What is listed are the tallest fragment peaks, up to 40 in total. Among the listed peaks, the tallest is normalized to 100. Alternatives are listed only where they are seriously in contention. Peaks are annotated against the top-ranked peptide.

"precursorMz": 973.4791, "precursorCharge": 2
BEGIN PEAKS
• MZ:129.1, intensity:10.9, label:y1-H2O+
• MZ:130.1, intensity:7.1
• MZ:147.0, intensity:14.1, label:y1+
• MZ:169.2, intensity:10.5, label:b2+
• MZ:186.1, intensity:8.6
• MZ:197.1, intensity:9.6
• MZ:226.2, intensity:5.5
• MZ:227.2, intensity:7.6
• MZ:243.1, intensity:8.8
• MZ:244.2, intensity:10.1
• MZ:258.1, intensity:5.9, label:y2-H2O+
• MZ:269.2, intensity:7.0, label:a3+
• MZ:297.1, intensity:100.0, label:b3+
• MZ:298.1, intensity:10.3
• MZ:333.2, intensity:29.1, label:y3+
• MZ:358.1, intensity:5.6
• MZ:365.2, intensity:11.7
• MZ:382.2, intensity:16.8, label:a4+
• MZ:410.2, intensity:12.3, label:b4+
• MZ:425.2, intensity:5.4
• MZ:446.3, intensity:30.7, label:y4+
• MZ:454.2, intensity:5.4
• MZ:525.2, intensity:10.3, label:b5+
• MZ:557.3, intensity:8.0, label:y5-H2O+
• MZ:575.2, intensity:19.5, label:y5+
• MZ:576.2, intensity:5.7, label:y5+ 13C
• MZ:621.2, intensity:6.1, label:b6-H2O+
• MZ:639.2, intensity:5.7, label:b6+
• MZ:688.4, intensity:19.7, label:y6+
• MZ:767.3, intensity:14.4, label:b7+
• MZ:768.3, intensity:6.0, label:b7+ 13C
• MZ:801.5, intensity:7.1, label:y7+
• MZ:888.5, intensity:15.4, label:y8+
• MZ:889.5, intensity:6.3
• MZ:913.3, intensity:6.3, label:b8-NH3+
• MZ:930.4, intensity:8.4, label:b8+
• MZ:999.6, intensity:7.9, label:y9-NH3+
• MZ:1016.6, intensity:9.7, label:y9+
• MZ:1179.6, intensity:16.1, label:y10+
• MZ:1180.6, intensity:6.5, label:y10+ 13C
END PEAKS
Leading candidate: [-17.0265]-QGQIDNQYQSLLELGEK
Posterior probability: 99%
Runners-up: -
Monoisotopic mass: 1944.9429 Da | Error: +0.4 ppm | Explained intensity: 80% | Cleavages seen: 14 of 16 | Order not fixed by the main ion series: Q1-G2, G15-E16

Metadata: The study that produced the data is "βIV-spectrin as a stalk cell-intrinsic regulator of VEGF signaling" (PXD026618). Biological source: Mus musculus. Experimental condition: material: endothelial cells. Instrument: Orbitrap Fusion Lumos. MS2 resolution: low (0.5 m/z tolerance).